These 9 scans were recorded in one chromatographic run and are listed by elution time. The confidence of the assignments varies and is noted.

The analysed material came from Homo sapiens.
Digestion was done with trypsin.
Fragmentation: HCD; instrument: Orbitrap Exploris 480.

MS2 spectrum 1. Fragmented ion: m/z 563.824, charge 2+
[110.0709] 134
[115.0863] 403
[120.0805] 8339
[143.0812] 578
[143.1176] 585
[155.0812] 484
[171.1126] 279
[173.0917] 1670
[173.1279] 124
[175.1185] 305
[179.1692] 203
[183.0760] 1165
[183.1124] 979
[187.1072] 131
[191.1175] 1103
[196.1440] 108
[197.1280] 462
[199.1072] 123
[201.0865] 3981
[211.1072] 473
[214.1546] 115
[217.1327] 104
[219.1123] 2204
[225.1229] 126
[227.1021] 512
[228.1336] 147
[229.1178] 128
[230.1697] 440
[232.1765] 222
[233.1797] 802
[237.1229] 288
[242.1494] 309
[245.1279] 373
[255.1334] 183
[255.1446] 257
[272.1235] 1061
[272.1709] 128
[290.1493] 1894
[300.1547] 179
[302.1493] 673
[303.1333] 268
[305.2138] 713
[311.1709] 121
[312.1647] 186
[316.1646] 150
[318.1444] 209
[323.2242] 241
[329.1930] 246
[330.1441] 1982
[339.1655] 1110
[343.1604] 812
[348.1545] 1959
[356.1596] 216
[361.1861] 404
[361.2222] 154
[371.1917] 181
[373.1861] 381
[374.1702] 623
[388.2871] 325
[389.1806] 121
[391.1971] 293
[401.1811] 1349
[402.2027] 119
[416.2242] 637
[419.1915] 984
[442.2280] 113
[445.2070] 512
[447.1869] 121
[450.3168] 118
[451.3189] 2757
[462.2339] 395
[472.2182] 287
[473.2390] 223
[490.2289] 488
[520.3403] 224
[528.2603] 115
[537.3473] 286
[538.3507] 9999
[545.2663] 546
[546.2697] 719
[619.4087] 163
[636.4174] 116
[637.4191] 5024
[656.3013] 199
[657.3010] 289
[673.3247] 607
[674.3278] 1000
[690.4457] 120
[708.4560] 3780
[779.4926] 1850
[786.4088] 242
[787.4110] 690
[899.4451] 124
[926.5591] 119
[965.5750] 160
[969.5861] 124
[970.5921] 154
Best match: EAFAAVSK(+304.21) (prob. 0.99)
Elemental formula: C45[13C]7H84N10[15N]2O15 | Calculated mass: 1125.6355 Da | Explained intensity: 72% | Bonds covered: 6 of 7 | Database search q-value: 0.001 | Protein's organism: Homo sapiens
Fragment assignments: 451.3189 -> y1; 538.3507 -> y2; 637.4191 -> y3; 708.4560 -> y4; 779.4926 -> y5; 926.5591 -> y6; 201.0865 -> b2; 348.1545 -> b3; 419.1915 -> b4; 490.2289 -> b5; 520.3403 -> y2-H2O; 619.4087 -> y3-H2O; 690.4457 -> y4-H2O; 183.0760 -> b2-H2O; 330.1441 -> b3-H2O; 401.1811 -> b4-H2O; 472.2182 -> b5-H2O; 173.0917 -> a2; 391.1971 -> a4; 462.2339 -> a5; 115.0863 -> internal-AA-CO; 143.0812 -> internal-AA; 143.1176 -> internal-AV-CO; 171.1126 -> internal-AV; 187.1072 -> internal-VS; 191.1175 -> internal-AF-CO; 219.1123 -> internal-AF; 242.1494 -> internal-AAV; 290.1493 -> internal-AFA; 361.1861 -> internal-AFAA; 120.0805 -> imm. F; 305.2138 -> tag ion

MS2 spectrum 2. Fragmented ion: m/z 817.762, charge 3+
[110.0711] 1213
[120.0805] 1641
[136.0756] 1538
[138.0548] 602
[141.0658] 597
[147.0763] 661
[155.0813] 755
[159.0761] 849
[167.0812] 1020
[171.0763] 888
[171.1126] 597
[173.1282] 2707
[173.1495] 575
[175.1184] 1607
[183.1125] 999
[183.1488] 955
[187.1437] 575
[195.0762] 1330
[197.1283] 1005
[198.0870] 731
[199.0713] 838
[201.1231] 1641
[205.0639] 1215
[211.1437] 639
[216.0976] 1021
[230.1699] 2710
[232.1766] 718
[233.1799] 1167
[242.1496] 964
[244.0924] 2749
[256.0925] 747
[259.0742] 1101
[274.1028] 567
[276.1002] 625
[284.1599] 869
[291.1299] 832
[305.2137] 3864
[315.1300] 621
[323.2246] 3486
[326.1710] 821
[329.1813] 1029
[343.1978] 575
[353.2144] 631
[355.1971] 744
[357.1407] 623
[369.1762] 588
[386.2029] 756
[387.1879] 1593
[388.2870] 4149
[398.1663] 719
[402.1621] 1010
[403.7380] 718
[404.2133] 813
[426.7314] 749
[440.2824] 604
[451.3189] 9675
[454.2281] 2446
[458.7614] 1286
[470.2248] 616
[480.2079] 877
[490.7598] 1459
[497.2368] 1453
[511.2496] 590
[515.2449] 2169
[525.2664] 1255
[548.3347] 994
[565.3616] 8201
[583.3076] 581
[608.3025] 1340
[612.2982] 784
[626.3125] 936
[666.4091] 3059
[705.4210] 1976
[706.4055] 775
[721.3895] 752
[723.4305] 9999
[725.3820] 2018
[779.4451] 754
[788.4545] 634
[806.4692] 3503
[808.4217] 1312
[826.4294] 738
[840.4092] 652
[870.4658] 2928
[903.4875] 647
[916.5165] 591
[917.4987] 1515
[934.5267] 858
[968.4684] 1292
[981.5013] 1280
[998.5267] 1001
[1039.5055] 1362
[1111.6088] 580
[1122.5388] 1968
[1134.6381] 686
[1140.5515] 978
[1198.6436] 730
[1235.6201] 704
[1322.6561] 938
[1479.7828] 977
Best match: LGTDQPLDQATISLQM(+15.99)GTNK(+304.21) (prob. 0.99)
Elemental formula: C97[13C]7H176N26[15N]2O37S | Calculated mass: 2450.2647 Da | Explained intensity: 66% | Bonds covered: 17 of 19 | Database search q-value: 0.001 | Protein's organism: Homo sapiens
Fragment assignments: 451.3189 -> y1; 565.3616 -> y2; 666.4091 -> y3; 723.4305 -> y4; 870.4658 -> y5; 998.5267 -> y6; 1111.6088 -> y7; 1198.6436 -> y8; 171.1126 -> b2; 387.1879 -> b4; 515.2449 -> b5; 612.2982 -> b6; 725.3820 -> b7; 840.4092 -> b8; 968.4684 -> b9; 1039.5055 -> b10; 1140.5515 -> b11; 548.3347 -> y2-NH3; 705.4210 -> y4-H2O; 706.4055 -> y4-NH3; 353.2144 -> y4-H2O^2; 806.4692 -> y5-CH4SO; 426.7314 -> y5-H2O^2; 934.5267 -> y6-CH4SO; 981.5013 -> y6-NH3; 490.7598 -> y6-H2O^2; 1134.6381 -> y8-CH4SO; 369.1762 -> b4-H2O; 497.2368 -> b5-H2O; 1122.5388 -> b11-H2O; 1235.6201 -> b12-H2O; 1322.6561 -> b13-H2O; 141.0658 -> internal-GT-H2O; 159.0761 -> internal-GT; 173.1282 -> internal-IS-CO; 183.1125 -> internal-IS-H2O; 183.1488 -> internal-PL-CO; 198.0870 -> internal-TN-H2O; 201.1231 -> internal-IS; 205.0639 -> internal-M(+15.99)G; 211.1437 -> internal-PL; 216.0976 -> internal-TN; 242.1496 -> internal-LQ; 244.0924 -> internal-DQ; 256.0925 -> internal-GTD-H2O; 274.1028 -> internal-GTD; 276.1002 -> internal-QM(+15.99); 315.1300 -> internal-DQA; 326.1710 -> internal-PLD; 329.1813 -> internal-SLQ; 402.1621 -> internal-GTDQ; 454.2281 -> internal-DQPL; 525.2664 -> internal-PLDQA; 626.3125 -> internal-PLDQAT; 305.2137 -> tag ion

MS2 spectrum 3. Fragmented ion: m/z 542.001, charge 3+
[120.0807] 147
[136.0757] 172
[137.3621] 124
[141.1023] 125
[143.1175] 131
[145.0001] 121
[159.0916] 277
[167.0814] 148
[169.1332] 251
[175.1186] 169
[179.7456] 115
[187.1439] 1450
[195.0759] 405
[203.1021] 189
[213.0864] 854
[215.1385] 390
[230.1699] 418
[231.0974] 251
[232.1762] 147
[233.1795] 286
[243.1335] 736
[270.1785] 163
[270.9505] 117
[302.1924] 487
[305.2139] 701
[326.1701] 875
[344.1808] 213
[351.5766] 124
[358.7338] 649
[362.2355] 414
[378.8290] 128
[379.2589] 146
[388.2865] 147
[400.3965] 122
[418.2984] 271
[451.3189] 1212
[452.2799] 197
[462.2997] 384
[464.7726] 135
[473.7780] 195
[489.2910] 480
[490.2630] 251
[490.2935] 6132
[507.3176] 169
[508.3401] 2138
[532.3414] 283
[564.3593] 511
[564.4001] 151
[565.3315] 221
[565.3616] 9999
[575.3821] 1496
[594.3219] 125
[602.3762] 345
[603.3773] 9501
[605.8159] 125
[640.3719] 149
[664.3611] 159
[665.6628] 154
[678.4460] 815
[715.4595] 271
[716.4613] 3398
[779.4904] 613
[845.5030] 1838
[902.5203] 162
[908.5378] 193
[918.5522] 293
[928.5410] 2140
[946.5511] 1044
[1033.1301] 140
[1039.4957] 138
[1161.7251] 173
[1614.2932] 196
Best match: (+304.21)-GQILETIGGK(+304.21) (prob. 0.99)
Elemental formula: C60[13C]14H128N14[15N]4O21 | Calculated mass: 1622.9853 Da | Explained intensity: 82% | Bonds covered: 9 of 9 | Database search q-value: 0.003 | Protein's organism: Homo sapiens
Fragment assignments: 451.3189 -> y1; 508.3401 -> y2; 565.3616 -> y3; 678.4460 -> y4; 779.4904 -> y5; 908.5378 -> y6; 362.2355 -> b1; 490.2935 -> b2; 603.3773 -> b3; 716.4613 -> b4; 845.5030 -> b5; 946.5511 -> b6; 928.5410 -> b6-H2O; 462.2997 -> a2; 575.3821 -> a3; 918.5522 -> a6; 187.1439 -> internal-TI-CO; 203.1021 -> internal-ET-CO; 213.0864 -> internal-ET-H2O; 215.1385 -> internal-TI; 231.0974 -> internal-ET; 243.1335 -> internal-LE; 326.1701 -> internal-LET-H2O; 344.1808 -> internal-LET; 305.2139 -> tag ion

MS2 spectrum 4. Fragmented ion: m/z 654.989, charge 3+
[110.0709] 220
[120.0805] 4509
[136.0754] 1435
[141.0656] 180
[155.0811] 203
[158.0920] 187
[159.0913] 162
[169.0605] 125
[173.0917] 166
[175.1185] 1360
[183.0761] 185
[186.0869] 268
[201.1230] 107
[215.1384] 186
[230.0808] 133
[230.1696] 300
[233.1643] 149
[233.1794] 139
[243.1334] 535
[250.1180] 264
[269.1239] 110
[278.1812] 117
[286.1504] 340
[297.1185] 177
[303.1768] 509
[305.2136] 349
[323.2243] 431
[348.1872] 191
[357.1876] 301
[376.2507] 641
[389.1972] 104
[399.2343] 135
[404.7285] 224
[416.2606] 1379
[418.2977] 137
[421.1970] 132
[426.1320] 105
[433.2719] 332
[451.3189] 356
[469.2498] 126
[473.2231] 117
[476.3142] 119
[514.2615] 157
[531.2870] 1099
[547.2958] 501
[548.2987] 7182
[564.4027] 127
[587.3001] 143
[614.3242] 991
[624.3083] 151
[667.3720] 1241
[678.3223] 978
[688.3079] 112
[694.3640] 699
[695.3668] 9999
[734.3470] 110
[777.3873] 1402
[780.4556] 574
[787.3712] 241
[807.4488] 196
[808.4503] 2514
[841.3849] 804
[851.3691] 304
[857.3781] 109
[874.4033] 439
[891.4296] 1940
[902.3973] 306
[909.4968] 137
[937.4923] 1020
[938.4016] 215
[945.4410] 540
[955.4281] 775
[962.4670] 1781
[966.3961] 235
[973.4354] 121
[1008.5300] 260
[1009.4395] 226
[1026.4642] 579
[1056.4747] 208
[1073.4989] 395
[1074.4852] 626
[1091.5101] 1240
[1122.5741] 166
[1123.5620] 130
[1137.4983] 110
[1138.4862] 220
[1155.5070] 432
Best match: (+304.21)-AGDFLEANYM(+15.99)N(+0.98)LQR (prob. 0.99)
Elemental formula: C79[13C]7H132N20[15N]2O28S | Calculated mass: 1961.9478 Da | Explained intensity: 82% | Bonds covered: 13 of 13 | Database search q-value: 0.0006 | Protein's organism: Homo sapiens
Fragment assignments: 175.1185 -> y1; 303.1768 -> y2; 416.2606 -> y3; 531.2870 -> y4; 678.3223 -> y5; 841.3849 -> y6; 421.1970 -> y6^2; 955.4281 -> y7; 1026.4642 -> y8; 1155.5070 -> y9; 376.2507 -> b1; 433.2719 -> b2; 548.2987 -> b3; 695.3668 -> b4; 808.4503 -> b5; 937.4923 -> b6; 1008.5300 -> b7; 1122.5741 -> b8; 158.0920 -> y1-NH3; 286.1504 -> y2-NH3; 399.2343 -> y3-NH3; 514.2615 -> y4-NH3; 614.3242 -> y5-CH4SO; 777.3873 -> y6-CH4SO; 389.1972 -> y6-CH4SO^2; 891.4296 -> y7-CH4SO; 938.4016 -> y7-NH3; 962.4670 -> y8-CH4SO; 1009.4395 -> y8-NH3; 1091.5101 -> y9-CH4SO; 1137.4983 -> y9-H2O; 1138.4862 -> y9-NH3; 667.3720 -> a4; 780.4556 -> a5; 909.4968 -> a6; 186.0869 -> internal-AN; 215.1384 -> internal-LE-CO; 243.1334 -> internal-LE; 426.1320 -> internal-YM(+15.99)N(+0.98); 120.0805 -> imm. F; 136.0754 -> imm. Y; 305.2136 -> tag ion

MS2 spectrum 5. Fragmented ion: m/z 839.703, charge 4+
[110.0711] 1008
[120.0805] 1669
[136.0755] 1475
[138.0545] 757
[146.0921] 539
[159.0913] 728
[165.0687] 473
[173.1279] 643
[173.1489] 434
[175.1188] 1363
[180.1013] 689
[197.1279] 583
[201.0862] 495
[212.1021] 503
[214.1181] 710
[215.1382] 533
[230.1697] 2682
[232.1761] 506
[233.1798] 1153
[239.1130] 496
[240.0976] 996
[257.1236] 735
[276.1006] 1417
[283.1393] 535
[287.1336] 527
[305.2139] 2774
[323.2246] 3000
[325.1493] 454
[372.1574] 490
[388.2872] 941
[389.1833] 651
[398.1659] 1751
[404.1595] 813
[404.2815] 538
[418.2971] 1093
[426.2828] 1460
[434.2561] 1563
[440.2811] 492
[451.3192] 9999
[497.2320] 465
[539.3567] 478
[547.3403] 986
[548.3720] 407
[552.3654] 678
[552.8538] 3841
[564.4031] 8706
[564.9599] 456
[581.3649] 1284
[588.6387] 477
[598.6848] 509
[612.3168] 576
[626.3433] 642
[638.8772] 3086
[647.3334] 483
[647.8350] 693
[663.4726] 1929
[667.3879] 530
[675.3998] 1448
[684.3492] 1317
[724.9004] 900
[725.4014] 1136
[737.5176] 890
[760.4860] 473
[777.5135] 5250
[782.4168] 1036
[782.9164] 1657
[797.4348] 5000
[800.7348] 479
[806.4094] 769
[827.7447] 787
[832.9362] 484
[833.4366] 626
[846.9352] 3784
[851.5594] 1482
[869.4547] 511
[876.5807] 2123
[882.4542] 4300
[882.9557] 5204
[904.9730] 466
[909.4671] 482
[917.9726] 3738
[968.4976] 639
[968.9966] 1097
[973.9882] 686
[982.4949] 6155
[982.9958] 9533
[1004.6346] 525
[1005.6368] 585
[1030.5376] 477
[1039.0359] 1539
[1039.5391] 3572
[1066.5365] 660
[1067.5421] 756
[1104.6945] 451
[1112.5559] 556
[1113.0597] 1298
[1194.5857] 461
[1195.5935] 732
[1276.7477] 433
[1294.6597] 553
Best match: (+304.21)-K(+304.21)NPGVGN(+0.98)GDDEAAELM(+15.99)QQVNVLK(+304.21) (prob. 0.99)
Elemental formula: C125[13C]21H242N32[15N]6O48S | Calculated mass: 3354.7911 Da | Explained intensity: 65% | Bonds covered: 21 of 22 | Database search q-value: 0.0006 | Protein's organism: Homo sapiens
Fragment assignments: 451.3192 -> y1; 564.4031 -> y2; 663.4726 -> y3; 777.5135 -> y4; 876.5807 -> y5; 1004.6346 -> y6; 737.5176 -> b1; 851.5594 -> b2; 426.2828 -> b2^2; 1005.6368 -> b4; 1104.6945 -> b5; 552.8538 -> b5^2; 581.3649 -> b6^2; 1276.7477 -> b7; 638.8772 -> b7^2; 667.3879 -> b8^2; 724.9004 -> b9^2; 782.4168 -> b10^2; 846.9352 -> b11^2; 882.4542 -> b12^2; 917.9726 -> b13^2; 982.4949 -> b14^2; 1039.0359 -> b15^2; 1112.5559 -> b16^2; 760.4860 -> y4-NH3; 1195.5935 -> y20-H2O^2; 909.4671 -> b13-NH3^2; 973.9882 -> b14-NH3^2; 201.0862 -> internal-EA; 212.1021 -> internal-NP; 214.1181 -> internal-VN; 257.1236 -> internal-QQ; 276.1006 -> internal-M(+15.99)Q; 389.1833 -> internal-LM(+15.99)Q; 404.1595 -> internal-M(+15.99)QQ; 305.2139 -> tag ion; 725.4014 -> b9^2 M+1; 782.9164 -> b10^2 M+1; 882.9557 -> b12^2 M+1; 982.9958 -> b14^2 M+1; 1039.5391 -> b15^2 M+1; 1113.0597 -> b16^2 M+1

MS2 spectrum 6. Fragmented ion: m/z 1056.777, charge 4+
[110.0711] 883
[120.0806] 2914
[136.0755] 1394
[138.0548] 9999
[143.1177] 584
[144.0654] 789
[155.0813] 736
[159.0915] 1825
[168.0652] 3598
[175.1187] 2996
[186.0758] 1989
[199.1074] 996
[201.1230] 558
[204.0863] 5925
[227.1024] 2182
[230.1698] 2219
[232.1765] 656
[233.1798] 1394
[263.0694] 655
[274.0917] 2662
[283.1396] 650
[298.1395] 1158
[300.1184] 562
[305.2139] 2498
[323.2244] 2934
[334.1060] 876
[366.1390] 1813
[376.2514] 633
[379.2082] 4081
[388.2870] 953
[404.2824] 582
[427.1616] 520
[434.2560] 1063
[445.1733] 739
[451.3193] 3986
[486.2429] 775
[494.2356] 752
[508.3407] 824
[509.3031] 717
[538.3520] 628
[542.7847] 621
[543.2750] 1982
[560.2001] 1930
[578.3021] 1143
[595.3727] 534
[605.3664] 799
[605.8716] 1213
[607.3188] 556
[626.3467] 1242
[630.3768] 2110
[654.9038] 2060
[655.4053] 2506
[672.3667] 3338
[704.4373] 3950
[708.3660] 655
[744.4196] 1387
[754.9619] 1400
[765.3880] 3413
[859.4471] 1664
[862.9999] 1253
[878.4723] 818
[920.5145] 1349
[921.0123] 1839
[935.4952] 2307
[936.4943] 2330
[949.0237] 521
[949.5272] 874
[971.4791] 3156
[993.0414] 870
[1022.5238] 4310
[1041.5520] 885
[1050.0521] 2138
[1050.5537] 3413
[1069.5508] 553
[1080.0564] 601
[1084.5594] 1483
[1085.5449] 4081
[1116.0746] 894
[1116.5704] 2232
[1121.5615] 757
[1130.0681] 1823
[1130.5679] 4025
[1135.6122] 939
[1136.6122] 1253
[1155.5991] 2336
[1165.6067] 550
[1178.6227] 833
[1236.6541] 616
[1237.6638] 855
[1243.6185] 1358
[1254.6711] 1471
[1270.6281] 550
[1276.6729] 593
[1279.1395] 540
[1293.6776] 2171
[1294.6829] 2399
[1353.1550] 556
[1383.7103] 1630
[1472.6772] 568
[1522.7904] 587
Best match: (+304.21)-EVTK(+304.21)E(+14.02)VVTSEDGSDC(+57.02)PEAM(+15.99)DLGTLSGIGTLDGFR (prob. 0.40); alternatively (+304.21)-E(+14.02)VTK(+304.21)EVVTSEDGSDC(+57.02)PEAM(+15.99)DLGTLSGIGTLDGFR (prob. 0.15); alternatively (+304.21)-EVTK(+304.21)E(+14.02)VVTSEDGSDC(+57.02)P(+15.99)EAMDLGTLSGIGTLDGFR (prob. 0.15)
Fragment assignments (top candidate): 175.1187 -> y1; 379.2082 -> y3; 494.2356 -> y4; 607.3188 -> y5; 708.3660 -> y6; 765.3880 -> y7; 878.4723 -> y8; 935.4952 -> y9; 1022.5238 -> y10; 1135.6122 -> y11; 1236.6541 -> y12; 1293.6776 -> y13; 434.2560 -> b1; 605.3664 -> b5^2; 654.9038 -> b6^2; 704.4373 -> b7^2; 754.9619 -> b8^2; 862.9999 -> b10^2; 920.5145 -> b11^2; 949.0237 -> b12^2; 1050.0521 -> b14^2; 1130.0681 -> b15^2; 1121.5615 -> b15-NH3^2; 298.1395 -> internal-PEA; 334.1060 -> internal-AM(+15.99)D; 445.1733 -> internal-PEAM(+15.99); 560.2001 -> internal-PEAM(+15.99)D; 120.0806 -> imm. F; 305.2139 -> tag ion; 655.4053 -> b6^2 M+1; 921.0123 -> b11^2 M+1; 936.4943 -> y9 M+1; 949.5272 -> b12^2 M+1; 1050.5537 -> b14^2 M+1; 1130.5679 -> b15^2 M+1; 1136.6122 -> y11 M+1; 1237.6638 -> y12 M+1; 1294.6829 -> y13 M+1

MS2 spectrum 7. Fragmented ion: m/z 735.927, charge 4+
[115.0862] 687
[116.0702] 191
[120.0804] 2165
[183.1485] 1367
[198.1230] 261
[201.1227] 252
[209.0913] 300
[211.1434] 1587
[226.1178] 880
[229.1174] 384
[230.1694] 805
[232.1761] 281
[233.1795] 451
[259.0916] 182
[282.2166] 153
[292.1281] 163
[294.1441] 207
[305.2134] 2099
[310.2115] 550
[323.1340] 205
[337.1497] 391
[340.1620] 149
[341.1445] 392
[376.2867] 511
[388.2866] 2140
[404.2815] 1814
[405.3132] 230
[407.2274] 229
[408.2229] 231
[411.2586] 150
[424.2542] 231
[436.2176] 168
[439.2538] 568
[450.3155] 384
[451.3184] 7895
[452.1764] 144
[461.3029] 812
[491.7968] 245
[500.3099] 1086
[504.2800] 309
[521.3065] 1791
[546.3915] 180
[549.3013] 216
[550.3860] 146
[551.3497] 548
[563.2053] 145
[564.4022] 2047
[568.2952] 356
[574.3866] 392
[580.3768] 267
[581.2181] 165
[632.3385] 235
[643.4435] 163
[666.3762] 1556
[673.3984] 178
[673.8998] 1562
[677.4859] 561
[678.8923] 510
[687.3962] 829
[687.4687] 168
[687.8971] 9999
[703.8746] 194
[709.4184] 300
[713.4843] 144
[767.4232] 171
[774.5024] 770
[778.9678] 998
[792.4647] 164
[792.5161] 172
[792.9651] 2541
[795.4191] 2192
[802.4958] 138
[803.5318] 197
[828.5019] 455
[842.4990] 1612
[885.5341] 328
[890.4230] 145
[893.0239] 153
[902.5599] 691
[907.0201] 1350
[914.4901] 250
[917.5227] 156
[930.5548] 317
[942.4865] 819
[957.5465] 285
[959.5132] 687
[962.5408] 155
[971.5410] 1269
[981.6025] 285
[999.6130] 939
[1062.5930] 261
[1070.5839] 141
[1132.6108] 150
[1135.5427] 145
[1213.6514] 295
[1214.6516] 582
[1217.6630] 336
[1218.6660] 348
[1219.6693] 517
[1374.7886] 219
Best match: (+304.21)-VFDEFK(+304.21)PLVEEPQN(-17.03)LIK(+304.21) (prob. 0.60); alternatively (+304.21)-VFDEFK(+304.21)PLVEEPQ(-17.03)NLIK(+304.21) (prob. 0.10)
Fragment assignments (top candidate): 451.3184 -> y1; 564.4022 -> y2; 677.4859 -> y3; 774.5024 -> y4; 902.5599 -> y5; 999.6130 -> y6; 500.3099 -> y6^2; 678.8923 -> y9^2; 404.2815 -> b1; 551.3497 -> b2; 666.3762 -> b3; 795.4191 -> b4; 942.4865 -> b5; 1374.7886 -> b6; 687.8971 -> b6^2; 792.9651 -> b8^2; 842.4990 -> b9^2; 907.0201 -> b10^2; 971.5410 -> b11^2; 1132.6108 -> b14^2; 546.3915 -> y2-H2O; 885.5341 -> y5-NH3; 491.7968 -> y6-NH3^2; 962.5408 -> b11-H2O^2; 376.2867 -> a1; 767.4232 -> a4; 914.4901 -> a5; 183.1485 -> internal-PL-CO; 198.1230 -> internal-PQ-CO; 201.1227 -> internal-VE-CO; 211.1434 -> internal-PL; 226.1178 -> internal-PQ; 229.1174 -> internal-VE; 259.0916 -> internal-EE; 310.2115 -> internal-PLV; 323.1340 -> internal-PQN(-17.03); 436.2176 -> internal-PQN(-17.03)L; 439.2538 -> internal-PLVE; 452.1764 -> internal-EPQN(-17.03); 549.3013 -> internal-PQN(-17.03)LI; 568.2952 -> internal-PLVEE; 580.3768 -> internal-FK(+304.21); 643.4435 -> internal-K(+304.21)PL; 709.4184 -> internal-EFK(+304.21); 120.0804 -> imm. F; 305.2134 -> tag ion

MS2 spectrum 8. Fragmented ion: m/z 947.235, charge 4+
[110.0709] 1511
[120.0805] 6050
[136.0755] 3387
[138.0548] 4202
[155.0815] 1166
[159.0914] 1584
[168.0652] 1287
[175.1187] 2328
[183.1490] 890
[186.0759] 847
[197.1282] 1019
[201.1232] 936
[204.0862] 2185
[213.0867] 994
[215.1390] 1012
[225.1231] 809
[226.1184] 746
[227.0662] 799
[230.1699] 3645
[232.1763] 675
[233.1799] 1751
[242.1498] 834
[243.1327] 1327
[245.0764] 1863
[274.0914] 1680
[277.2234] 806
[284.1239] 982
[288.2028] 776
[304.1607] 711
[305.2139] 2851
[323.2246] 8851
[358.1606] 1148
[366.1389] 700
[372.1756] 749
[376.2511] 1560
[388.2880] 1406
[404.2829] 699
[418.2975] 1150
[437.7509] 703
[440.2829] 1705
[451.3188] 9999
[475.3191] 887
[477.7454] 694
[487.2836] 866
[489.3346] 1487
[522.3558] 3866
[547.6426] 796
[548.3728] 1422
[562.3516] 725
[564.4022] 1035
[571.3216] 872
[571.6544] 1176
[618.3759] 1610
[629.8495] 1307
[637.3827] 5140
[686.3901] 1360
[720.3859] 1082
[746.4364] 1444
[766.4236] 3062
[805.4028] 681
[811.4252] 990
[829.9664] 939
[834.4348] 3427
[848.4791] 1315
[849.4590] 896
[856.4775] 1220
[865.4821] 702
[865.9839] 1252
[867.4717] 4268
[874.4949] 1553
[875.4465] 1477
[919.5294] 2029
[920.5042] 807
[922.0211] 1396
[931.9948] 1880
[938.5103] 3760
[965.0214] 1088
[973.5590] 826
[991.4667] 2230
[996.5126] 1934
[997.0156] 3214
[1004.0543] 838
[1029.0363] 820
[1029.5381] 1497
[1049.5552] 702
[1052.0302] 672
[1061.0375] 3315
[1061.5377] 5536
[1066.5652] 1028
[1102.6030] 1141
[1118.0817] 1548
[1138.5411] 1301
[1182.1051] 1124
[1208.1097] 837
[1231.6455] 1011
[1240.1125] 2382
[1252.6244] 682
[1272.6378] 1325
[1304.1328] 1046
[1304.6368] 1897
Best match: (+304.21)-ALEQQVEEMRTQLEELEDELQATEDAK(+304.21) with an M+2 precursor (prob. 0.99)
Elemental formula: C147[13C]14H265N37[15N]4O60S | Calculated mass: 3782.9017 Da | Explained intensity: 28% | Bonds covered: 15 of 26 | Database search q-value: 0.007 | Protein's organism: Homo sapiens
Fragment assignments: 451.3188 -> y1; 522.3558 -> y2; 637.3827 -> y3; 766.4236 -> y4; 867.4717 -> y5; 938.5103 -> y6; 1066.5652 -> y7; 376.2511 -> b1; 489.3346 -> b2; 618.3759 -> b3; 746.4364 -> b4; 874.4949 -> b5; 973.5590 -> b6; 1102.6030 -> b7; 1231.6455 -> b8; 849.4590 -> y5-H2O; 920.5042 -> y6-H2O; 856.4775 -> b5-H2O; 358.1606 -> internal-VEE; 372.1756 -> internal-LEE; 305.2139 -> tag ion

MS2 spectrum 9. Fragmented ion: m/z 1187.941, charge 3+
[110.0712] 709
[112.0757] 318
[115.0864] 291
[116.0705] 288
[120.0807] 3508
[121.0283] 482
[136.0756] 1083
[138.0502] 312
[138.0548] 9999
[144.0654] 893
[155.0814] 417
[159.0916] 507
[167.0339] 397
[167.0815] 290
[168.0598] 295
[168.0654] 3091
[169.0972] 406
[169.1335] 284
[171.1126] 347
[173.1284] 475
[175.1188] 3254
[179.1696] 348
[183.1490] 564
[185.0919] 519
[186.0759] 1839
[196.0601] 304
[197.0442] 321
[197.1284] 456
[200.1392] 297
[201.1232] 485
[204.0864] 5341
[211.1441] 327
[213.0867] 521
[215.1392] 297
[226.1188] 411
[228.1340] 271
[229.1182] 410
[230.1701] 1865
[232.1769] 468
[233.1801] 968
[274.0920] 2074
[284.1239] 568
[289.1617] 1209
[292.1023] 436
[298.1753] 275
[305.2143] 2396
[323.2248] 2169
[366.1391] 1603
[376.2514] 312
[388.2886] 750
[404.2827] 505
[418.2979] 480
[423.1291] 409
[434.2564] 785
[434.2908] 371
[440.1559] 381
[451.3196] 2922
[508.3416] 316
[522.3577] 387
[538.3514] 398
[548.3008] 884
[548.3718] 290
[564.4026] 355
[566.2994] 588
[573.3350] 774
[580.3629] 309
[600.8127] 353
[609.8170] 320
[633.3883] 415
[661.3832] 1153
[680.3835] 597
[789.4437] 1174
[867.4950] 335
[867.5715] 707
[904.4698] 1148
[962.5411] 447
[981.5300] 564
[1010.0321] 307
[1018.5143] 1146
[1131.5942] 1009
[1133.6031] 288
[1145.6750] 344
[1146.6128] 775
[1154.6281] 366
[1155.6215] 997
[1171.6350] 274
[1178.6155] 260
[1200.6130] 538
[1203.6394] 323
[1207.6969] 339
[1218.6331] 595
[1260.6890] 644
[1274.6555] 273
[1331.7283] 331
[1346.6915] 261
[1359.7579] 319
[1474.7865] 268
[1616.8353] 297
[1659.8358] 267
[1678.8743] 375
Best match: (+304.21)-ENIQDNISLFSLGM(+15.99)GFDVDYDFLK(+304.21)R with an M+1 precursor (prob. 0.99)
Elemental formula: C148[13C]14H248N34[15N]4O49S | Calculated mass: 3559.8154 Da | Explained intensity: 28% | Bonds covered: 14 of 24 | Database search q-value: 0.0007 | Protein's organism: Homo sapiens
Fragment assignments: 175.1188 -> y1; 867.5715 -> y4; 434.2908 -> y4^2; 1145.6750 -> y6; 573.3350 -> y6^2; 1260.6890 -> y7; 1359.7579 -> y8; 680.3835 -> y8^2; 1474.7865 -> y9; 434.2564 -> b1; 548.3008 -> b2; 661.3832 -> b3; 789.4437 -> b4; 904.4698 -> b5; 1018.5143 -> b6; 1131.5942 -> b7; 1218.6331 -> b8; 1200.6130 -> b8-H2O; 633.3883 -> a3; 120.0807 -> imm. F; 136.0756 -> imm. Y; 305.2143 -> tag ion